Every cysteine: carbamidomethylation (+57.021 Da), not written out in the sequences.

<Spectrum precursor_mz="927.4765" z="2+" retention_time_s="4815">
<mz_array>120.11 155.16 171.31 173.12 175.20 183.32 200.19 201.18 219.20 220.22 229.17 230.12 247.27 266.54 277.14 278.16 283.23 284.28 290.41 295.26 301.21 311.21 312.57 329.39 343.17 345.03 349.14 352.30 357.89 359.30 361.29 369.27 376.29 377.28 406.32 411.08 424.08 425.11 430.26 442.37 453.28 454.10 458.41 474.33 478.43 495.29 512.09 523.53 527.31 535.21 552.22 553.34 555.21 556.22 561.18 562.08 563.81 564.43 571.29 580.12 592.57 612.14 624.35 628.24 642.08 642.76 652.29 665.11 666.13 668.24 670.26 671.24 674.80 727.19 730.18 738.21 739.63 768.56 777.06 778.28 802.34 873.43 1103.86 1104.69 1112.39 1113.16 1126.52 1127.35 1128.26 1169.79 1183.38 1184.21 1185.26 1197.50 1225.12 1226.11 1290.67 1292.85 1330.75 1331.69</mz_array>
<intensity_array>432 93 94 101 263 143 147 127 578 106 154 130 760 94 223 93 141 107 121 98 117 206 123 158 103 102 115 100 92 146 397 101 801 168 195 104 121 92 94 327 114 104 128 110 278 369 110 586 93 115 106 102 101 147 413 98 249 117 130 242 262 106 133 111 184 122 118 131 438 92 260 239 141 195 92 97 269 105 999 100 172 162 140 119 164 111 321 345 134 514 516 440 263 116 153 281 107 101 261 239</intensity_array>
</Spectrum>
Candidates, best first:
1) FVEFFGPGVAQLSIADR as its M+1 isotope (confidence 0.85)
2) none of these (confidence 0.15)
Elemental formula: C87H129N21O24
Monoisotopic mass: 1851.9519 Da
Bond coverage: 11 of 16
From protein: Cytoplasmic aconitate hydratase (Aco1, P28271)
Peaks accounted for:
175.20  y1
219.20  a2
229.17  b2-H2O
247.27  b2
361.29  y3
376.29  b3
377.28  b3 iso1
474.33  y4
495.29  a4
523.53  b4
561.18  y5
562.08  y5 iso1
592.57  y12++
652.29  b5-H2O
666.13  y13++
670.26  b5
739.63  y14++
802.34  y7
873.43  y8
1126.52  y11
1183.38  y12
1184.21  y12 iso1
1292.85  b12
1330.75  y13
1331.69  y13 iso1

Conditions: The sample was taken from Mus musculus. Sample conditions: material: retina; genotype: RhoP23H/WT heterozygous; health: retinitis pigmentosa model (autosomal dominant). Digestion was done with trypsin. The mass spectrometer used was Orbitrap Fusion Lumos, with HCD as the fragmentation method. MS2 resolution: low (0.5 m/z tolerance).